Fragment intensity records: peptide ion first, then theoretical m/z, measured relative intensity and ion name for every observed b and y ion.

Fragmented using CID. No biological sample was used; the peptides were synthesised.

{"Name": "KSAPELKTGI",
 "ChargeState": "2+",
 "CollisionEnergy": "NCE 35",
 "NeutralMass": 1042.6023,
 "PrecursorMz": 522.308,
 "peak_list": [[189.123,3,"y2"],[216.134,7,"b2"],[257.137,1,"b5²⁺"],[287.171,15,"b3"],[290.171,16,"y3"],[379.226,17,"y7²⁺"],[384.224,1,"b4"],[414.745,10,"y8²⁺"],[418.266,19,"y4"],[428.250,11,"b8²⁺"],[456.761,23,"b9²⁺"],[458.261,1,"y9²⁺"],[513.267,96,"b5"],[531.350,24,"y5"],[626.351,21,"b6"],[660.393,4,"y6"],[754.446,53,"b7"],[757.445,100,"y7"],[828.483,43,"y8"],[855.493,4,"b8"],[912.515,2,"b9"],[915.515,82,"y9"]]}

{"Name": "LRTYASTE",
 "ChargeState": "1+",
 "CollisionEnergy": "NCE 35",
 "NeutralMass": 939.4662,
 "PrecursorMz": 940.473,
 "peak_list": [[270.192,5,"b2"],[336.140,15,"y3"],[371.240,12,"b3"],[407.177,6,"y4"],[534.303,9,"b4"],[570.241,15,"y5"],[605.341,18,"b5"],[671.288,2,"y6"],[692.373,18,"b6"],[793.420,100,"b7"],[827.389,13,"y7"]]}

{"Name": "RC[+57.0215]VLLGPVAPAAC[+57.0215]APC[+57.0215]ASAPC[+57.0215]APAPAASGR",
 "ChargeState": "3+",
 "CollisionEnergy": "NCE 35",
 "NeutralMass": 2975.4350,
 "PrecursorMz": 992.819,
 "peak_list": [[483.781,2,"b9²⁺"],[527.759,20,"y11²⁺"],[529.292,4,"b4"],[558.299,19,"y6"],[563.277,3,"y12²⁺"],[603.345,2,"b12²⁺"],[606.793,3,"y13²⁺"],[629.337,2,"y7"],[642.376,9,"b5"],[683.360,6,"b13²⁺"],[699.397,5,"b6"],[718.879,5,"b14²⁺"],[726.389,37,"y8"],[767.405,5,"b15²⁺"],[770.853,40,"y16²⁺"],[796.450,1,"b7"],[797.426,12,"y9"],[806.372,8,"y17²⁺"],[847.420,8,"b16²⁺"],[882.939,26,"b17²⁺"],[886.387,6,"y18²⁺"],[895.518,12,"b8"],[921.906,9,"y19²⁺"],[926.455,19,"b18²⁺"],[957.457,9,"y10"],[961.974,100,"b19²⁺"],[966.555,32,"b9"],[1005.951,11,"y21²⁺"],[1010.500,2,"b20²⁺"],[1041.469,14,"y22²⁺"],[1054.510,89,"y11"],[1091.004,7,"y23²⁺"],[1125.547,21,"y12"],[1134.645,6,"b11"],[1139.530,6,"y24²⁺"],[1168.041,12,"y25²⁺"],[1174.560,2,"b23²⁺"],[1205.682,3,"b12"],[1210.079,26,"b24²⁺"],[1212.579,18,"y13"],[1224.583,5,"y26²⁺"],[1283.616,5,"y14"],[1294.124,3,"b26²⁺"],[1329.642,8,"b27²⁺"],[1330.659,4,"y28²⁺"],[1365.713,4,"b13"],[1373.158,6,"b28²⁺"],[1401.669,3,"b29²⁺"],[1436.750,20,"b14"],[1443.647,1,"y15"],[1540.699,18,"y16"],[1611.737,4,"y17"],[1922.940,8,"b19"]]}

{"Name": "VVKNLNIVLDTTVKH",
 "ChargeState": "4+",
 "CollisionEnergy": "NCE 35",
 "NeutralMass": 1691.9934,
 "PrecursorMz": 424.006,
 "peak_list": [[156.077,3,"y1"],[199.144,5,"b2"],[293.171,9,"y5²⁺"],[304.843,2,"y8³⁺"],[327.239,1,"b3"],[334.708,3,"b6²⁺"],[342.538,2,"y9³⁺"],[383.240,2,"y3"],[391.250,3,"b7²⁺"],[407.227,12,"y7²⁺"],[441.282,2,"b4"],[456.761,26,"y8²⁺"],[498.959,100,"y13³⁺"],[513.303,8,"y9²⁺"],[531.982,32,"y14³⁺"],[554.366,2,"b5"],[570.325,2,"y10²⁺"],[585.336,1,"y5"],[668.409,4,"b6"],[683.888,3,"y12²⁺"],[700.362,2,"y6"],[781.493,1,"b7"]]}

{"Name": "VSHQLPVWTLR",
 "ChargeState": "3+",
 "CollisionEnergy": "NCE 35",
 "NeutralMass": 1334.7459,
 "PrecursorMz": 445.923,
 "peak_list": [[175.119,1,"y1"],[187.108,1,"b2"],[226.616,1,"b4²⁺"],[283.158,4,"b5²⁺"],[288.203,41,"y2"],[324.167,2,"b3"],[331.685,51,"b6²⁺"],[381.219,88,"b7²⁺"],[386.229,47,"y6²⁺"],[389.251,33,"y3"],[452.225,2,"b4"],[474.259,15,"b8²⁺"],[506.801,2,"y8²⁺"],[524.782,7,"b9²⁺"],[565.309,24,"b5"],[575.330,100,"y4"],[581.324,2,"b10²⁺"],[618.846,9,"y10²⁺"],[662.362,11,"b6"],[674.398,8,"y5"],[761.430,20,"b7"],[771.451,6,"y6"]]}